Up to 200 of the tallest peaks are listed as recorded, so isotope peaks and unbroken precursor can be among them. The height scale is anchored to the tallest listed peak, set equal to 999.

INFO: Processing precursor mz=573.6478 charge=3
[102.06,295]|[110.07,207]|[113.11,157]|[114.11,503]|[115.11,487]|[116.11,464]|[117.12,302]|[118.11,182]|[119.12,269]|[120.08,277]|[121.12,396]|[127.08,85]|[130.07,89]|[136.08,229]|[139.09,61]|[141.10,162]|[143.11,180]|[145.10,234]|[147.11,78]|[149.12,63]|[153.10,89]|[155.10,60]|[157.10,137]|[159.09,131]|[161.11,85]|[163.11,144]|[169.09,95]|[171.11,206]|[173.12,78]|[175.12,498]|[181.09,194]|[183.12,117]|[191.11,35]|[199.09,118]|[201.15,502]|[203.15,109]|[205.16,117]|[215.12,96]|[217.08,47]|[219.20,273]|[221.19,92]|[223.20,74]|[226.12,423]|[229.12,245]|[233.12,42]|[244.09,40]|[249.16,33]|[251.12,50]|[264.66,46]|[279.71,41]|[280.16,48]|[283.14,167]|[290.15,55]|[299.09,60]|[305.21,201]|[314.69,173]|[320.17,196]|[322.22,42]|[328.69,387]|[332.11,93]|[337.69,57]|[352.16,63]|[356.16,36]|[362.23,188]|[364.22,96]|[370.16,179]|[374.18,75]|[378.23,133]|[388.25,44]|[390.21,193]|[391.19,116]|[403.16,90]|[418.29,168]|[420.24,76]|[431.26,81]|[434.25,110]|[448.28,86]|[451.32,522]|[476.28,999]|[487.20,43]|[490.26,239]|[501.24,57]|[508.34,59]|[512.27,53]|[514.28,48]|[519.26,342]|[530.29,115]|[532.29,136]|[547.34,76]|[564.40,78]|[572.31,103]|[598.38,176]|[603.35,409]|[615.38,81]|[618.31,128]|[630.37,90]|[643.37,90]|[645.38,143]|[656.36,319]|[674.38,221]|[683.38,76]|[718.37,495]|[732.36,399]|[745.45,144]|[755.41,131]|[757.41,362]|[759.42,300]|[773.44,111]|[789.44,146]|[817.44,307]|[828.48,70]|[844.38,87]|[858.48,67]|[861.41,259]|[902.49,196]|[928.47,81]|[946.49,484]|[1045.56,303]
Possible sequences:
1) (itraq8)-GNPTVEVDLVTDR (very high, 99%)
Elemental formula: C66[13C]7H123N20[15N]O26; Calculated monoisotopic mass: 1717.9153 Da; Error: +3.6 ppm; Bond coverage: 11 of 12; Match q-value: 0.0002; From protein: phosphopyruvate hydratase (Lalb_Chr08g0235231, A0A6A4Q4P5); Neutral mass: 1717.922 Da; Stretches of unproven order: P3-T4
Peak annotations:
y1 175.12
y2 290.15
y3 391.19
y4 490.26
y5 603.35
y6 718.37
y7 817.44
y8 946.49
y9 1045.56
b1 362.23
b2 476.28
b4 674.38
b5 773.44
b6 902.49
y8-H2O 928.47
y9-H2O^2 514.28
b4-H2O 656.36
a2 448.28
a5 745.45
reporter ion 113.11
reporter ion 114.11
reporter ion 115.11
reporter ion 116.11
reporter ion 117.12
reporter ion 118.11
reporter ion 119.12
reporter ion 121.12

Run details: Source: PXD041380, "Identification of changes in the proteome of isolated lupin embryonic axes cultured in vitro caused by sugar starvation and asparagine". Species listed for the study: Lupinus albus and Lupinus mutabilis. Sample details: material: embryonic axes; time: 96 h in vitro culture; medium: Heller medium. Protein digestion was performed with trypsin. Acquired on Q Exactive.